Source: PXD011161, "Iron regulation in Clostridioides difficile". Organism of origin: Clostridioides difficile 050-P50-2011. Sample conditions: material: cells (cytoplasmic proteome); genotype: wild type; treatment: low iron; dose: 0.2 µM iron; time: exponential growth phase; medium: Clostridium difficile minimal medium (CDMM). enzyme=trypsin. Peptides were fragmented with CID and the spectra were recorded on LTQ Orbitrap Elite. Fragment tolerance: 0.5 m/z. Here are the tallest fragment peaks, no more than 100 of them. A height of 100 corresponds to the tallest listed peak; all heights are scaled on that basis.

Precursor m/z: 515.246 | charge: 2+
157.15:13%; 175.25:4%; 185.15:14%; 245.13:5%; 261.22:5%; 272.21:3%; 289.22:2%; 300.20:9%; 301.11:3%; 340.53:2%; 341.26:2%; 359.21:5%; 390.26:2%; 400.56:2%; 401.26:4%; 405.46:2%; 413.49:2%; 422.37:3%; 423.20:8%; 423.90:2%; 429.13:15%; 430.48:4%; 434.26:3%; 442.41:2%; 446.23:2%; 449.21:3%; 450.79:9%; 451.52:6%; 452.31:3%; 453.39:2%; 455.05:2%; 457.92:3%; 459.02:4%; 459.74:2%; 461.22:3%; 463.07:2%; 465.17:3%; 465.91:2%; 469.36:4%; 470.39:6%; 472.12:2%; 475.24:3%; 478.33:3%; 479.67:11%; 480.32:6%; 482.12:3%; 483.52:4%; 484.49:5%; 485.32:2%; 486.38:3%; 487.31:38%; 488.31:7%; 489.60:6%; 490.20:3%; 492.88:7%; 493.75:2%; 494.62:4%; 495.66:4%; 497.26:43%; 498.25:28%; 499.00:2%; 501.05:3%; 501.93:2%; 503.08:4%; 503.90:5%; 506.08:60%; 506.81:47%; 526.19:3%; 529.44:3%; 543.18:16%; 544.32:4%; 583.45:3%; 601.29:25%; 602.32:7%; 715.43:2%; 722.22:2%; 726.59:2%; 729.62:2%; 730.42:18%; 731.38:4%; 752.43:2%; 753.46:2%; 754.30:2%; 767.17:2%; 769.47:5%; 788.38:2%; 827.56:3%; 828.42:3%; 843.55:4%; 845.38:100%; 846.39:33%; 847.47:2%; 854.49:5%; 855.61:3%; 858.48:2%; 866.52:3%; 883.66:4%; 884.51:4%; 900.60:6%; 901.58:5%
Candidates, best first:
#1 ALDENPENK (confidence 99%)
PTMs: none | Chemical formula: C42H68N12O18 | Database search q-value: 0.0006 | From protein: ATP-dependent helicase/nuclease subunit A (addA, Q18AN9) | Residues: 79-87 | Taxon: Clostridioides difficile | Observed mass: 1028.477 Da | Order taken from the database: N8-K9
Peak labels: 157.15: a2, 185.15: b2, 261.22: y2, 272.21: a3, 300.20: b3, 390.26: y3, 423.20: y7 2+, 429.13: b4, 479.67: y8 2+, 487.31: y4, 488.31: y4 isotope, 506.08: prec-H2O 2+, 526.19: b5-NH3, 543.18: b5, 544.32: b5 isotope, 601.29: y5, 602.32: y5 isotope, 730.42: y6, 731.38: y6 isotope, 845.38: y7, 846.39: y7 isotope